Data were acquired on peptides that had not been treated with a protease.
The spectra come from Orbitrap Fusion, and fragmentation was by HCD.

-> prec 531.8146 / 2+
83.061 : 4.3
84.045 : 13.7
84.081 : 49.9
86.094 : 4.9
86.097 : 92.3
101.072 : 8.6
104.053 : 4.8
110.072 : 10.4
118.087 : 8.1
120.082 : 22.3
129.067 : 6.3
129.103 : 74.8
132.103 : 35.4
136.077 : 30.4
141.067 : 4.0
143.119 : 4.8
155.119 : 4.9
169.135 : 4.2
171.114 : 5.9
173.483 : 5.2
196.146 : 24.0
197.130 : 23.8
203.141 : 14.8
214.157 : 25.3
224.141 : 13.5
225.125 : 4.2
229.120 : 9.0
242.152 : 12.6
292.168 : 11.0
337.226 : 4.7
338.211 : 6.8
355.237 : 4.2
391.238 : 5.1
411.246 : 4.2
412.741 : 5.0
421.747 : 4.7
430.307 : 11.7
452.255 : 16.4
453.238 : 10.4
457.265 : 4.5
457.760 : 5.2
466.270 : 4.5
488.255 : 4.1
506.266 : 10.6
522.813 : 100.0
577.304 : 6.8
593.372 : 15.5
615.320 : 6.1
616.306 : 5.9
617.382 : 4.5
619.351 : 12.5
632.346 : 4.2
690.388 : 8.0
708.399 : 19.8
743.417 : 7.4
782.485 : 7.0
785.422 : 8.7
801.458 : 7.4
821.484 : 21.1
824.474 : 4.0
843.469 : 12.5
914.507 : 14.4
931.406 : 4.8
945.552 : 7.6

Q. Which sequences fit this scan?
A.
* QLLDYKVAL - 99%

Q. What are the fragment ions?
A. 84.05 (imm. Q-NH3), 84.08 (imm. K-NH3), 86.10 (imm. L/I), 101.07 (a1), 132.10 (y1), 136.08 (imm. Y), 143.12 (internal VA-CO), 171.11 (internal VA), 203.14 (y2), 214.16 (a2), 224.14 (b2-H2O), 225.13 (b2-NH3), 229.12 (internal LD), 242.15 (b2), 292.17 (internal YK), 337.23 (b3-H2O), 338.21 (b3-NH3), 355.24 (b3), 391.24 (internal YKV), 411.25 (y7 2+), 421.75 (b7-H2O 2+), 430.31 (y4), 452.26 (b4-H2O), 453.24 (b4-NH3), 457.27 (b8-H2O 2+), 457.76 (b8-NH3 2+), 466.27 (b8 2+), 506.27 (internal DYKV), 522.81 (parent-H2O 2+), 593.37 (y5), 615.32 (b5-H2O), 616.31 (b5-NH3), 690.39 (y6-H2O), 708.40 (y6), 743.42 (b6-H2O), 821.48 (y7), 843.47 (b7-NH3), 914.51 (b8-NH3)